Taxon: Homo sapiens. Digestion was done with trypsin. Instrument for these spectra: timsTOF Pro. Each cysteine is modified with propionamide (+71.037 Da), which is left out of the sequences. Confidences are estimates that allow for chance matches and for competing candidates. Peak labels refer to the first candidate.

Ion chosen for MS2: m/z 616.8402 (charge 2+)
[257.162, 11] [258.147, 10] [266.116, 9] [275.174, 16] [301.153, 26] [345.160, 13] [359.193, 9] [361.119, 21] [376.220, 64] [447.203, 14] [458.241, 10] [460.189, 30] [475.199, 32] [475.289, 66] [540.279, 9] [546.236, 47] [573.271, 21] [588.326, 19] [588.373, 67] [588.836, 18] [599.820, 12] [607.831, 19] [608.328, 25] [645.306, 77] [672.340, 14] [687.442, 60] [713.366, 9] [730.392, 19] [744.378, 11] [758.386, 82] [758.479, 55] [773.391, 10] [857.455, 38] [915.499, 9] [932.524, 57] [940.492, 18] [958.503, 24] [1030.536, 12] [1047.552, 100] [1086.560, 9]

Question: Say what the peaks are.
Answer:
257.16,y2-18
258.15,y2-17
275.17,y2
301.15,b3
345.16,int(CAV)
359.19,y3-17
361.12,int(DCA)
376.22,y3
447.20,a4
458.24,int(CAVI)
460.19,int(DCAV)
475.20,b4
475.29,y4
546.24,b5
588.33,y10^2
588.37,y5
607.83,p-18^2
608.33,p-17^2
645.31,b6
687.44,y6
730.39,a7
758.39,b7
758.48,y7
857.46,b8
915.50,y8-17
932.52,y8
940.49,b9-18
958.50,b9
1030.54,y9-17
1047.55,y9
1086.56,b10

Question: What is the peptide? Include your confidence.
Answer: GKDCAVIVTQK
Estimated probability: 0.99

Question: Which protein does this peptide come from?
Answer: Proteasome subunit alpha type-6 (PSMA6, P60900), residues 44 to 54.

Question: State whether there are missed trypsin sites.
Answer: Missed after K2; count 1.

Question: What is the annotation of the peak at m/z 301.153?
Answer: m/z 301.153 = b3; the first 3 residues (GKD), charge 1+.